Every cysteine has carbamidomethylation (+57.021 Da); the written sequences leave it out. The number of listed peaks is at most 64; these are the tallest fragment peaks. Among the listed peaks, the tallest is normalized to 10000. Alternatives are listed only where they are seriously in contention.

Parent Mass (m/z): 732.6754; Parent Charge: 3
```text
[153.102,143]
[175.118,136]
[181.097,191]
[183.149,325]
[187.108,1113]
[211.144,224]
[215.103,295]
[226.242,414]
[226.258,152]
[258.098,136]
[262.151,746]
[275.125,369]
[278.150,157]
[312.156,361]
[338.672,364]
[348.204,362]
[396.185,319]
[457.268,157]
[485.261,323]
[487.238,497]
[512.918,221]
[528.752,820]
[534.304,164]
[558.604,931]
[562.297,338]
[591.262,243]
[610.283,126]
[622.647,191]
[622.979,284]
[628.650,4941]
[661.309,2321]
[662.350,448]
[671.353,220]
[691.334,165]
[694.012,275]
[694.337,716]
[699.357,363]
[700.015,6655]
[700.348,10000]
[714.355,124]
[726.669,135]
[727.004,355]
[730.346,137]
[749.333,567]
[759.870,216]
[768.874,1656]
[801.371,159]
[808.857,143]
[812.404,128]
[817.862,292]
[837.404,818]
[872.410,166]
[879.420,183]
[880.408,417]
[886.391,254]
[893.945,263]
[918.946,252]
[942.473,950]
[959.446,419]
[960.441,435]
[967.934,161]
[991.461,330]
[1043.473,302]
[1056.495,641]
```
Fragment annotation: 175.12 -> y1 | 183.15 -> internal PI-CO | 187.11 -> a2 | 211.14 -> internal PI | 215.10 -> b2 | 262.15 -> y2 | 275.13 -> internal HH | 312.16 -> b3 | 338.67 -> y5++ | 348.20 -> internal PIH | 396.19 -> y6++ | 485.26 -> internal PIHH | 487.24 -> y8-H3PO4++ | 534.30 -> a5 | 562.30 -> b5 | 661.31 -> y16+++ | 699.36 -> b6 | 700.02 -> prec-H3PO4+++ | 700.35 -> y12-H3PO4++ | 726.67 -> prec-H2O+++ | 727.00 -> prec-NH3+++ | 749.33 -> y12++ | 768.87 -> y13-H3PO4++ | 808.86 -> y13-H2O++ | 817.86 -> y13++ | 837.40 -> y14-H3PO4++ | 886.39 -> y14++ | 893.95 -> y15-H3PO4++ | 918.95 -> b16-H3PO4++ | 942.47 -> y16-H3PO4++ | 967.93 -> b16++ | 991.46 -> y16++
Possible sequences:
* DVPIHHPLSELS(+79.97)DREESR [95%]
PTMs: phosphorylation on S12
Formula: C89H143N28O35P
Calculated mass: 2195.0008 Da
Precursor mass error: +1.6 ppm
Bond coverage: 9 of 17
Precursor neutral mass: 2195.004 Da
Residues the ladder does not order: D1-V2, P7-S12, R14-E16

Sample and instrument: This one is from Arabidopsis thaliana. The digesting enzyme was trypsin. Instrument used: Q Exactive. Fragmentation used: HCD.